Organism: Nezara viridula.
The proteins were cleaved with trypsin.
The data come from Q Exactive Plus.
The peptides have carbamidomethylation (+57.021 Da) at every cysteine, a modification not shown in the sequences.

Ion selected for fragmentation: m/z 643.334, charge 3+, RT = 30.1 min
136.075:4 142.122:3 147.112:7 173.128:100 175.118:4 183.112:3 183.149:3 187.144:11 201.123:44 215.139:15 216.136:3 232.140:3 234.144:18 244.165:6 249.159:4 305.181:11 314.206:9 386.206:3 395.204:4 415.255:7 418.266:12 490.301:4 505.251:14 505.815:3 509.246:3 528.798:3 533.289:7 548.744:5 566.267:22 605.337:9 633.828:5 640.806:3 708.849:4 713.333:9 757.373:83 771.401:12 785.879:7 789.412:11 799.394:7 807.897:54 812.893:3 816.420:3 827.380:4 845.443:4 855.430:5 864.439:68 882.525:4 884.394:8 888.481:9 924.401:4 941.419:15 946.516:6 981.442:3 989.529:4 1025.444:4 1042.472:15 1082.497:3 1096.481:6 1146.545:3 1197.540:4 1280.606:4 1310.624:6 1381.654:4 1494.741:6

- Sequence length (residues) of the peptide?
  17 residues in total.

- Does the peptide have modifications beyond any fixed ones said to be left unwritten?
  No, nothing to report.

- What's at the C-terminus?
  Lysine (K)

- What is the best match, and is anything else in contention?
  SIITPNRPQCLDDLASK (0.99)

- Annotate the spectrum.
  y1: 147.112
y2: 234.144
y3: 305.181
y4: 418.266
y5: 533.289
y10: 1146.545
y12^2: 708.849
y13^2: 757.373
y14^2: 807.897
y15^2: 864.439
b2: 201.123
b3: 314.206
b4: 415.255
y2-18: 216.136
y15-18^2: 855.430
b2-18: 183.112
a2: 173.128
internal IT-28: 187.144
internal IT: 215.139

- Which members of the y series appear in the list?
  y1, y2, y3, y4, y5, y10, y12, y13, y14 and y15.

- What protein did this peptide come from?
  Uncharacterized protein (NEZAVI_LOCUS6972, A0A9P0H7W1), residues 250 to 266.